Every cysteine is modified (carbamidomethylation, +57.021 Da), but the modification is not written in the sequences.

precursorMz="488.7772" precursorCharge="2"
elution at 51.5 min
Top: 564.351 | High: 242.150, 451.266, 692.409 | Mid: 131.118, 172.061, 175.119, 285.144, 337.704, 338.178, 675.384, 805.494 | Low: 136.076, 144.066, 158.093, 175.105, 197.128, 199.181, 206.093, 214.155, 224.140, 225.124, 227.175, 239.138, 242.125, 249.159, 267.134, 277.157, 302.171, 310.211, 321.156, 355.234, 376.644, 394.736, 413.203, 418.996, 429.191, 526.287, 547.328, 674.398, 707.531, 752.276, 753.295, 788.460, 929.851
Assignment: (ac)-ELQILYR
Estimated confidence: 99%
Other possibilities: none close
Formula: C45H73N11O13; Calculated monoisotopic mass: 975.5389 Da; Mass error: +0.9 ppm; Intensity explained: 81%; Source protein: Kv channel-interacting protein 4 (KCNIP4, Q6PIL6); Organism: Homo sapiens
Fragment ions: [(175.119, "y1 +R"), (451.266, "y3 +LY"), (564.351, "y4 +I"), (692.409, "y5 +Q"), (805.494, "y6 +L"), (172.061, "b1 +(ac)-E"), (285.144, "b2 +L"), (413.203, "b3 +Q"), (526.287, "b4 +I"), (158.093, "y1-NH3"), (321.156, "y2-NH3"), (547.328, "y4-NH3"), (675.384, "y5-NH3"), (788.460, "y6-NH3"), (394.736, "y6-NH3(2+)"), (267.134, "b2-H2O"), (144.066, "a1"), (199.181, "internal-IL-CO"), (214.155, "internal-LQ-CO"), (227.175, "internal-IL"), (242.150, "internal-LQ"), (249.159, "internal-LY-CO"), (277.157, "internal-LY"), (355.234, "internal-LQI"), (136.076, "imm. Y")]

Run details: The sample originates from Homo sapiens. Digestion enzyme: trypsin. Fragmentation mode: HCD.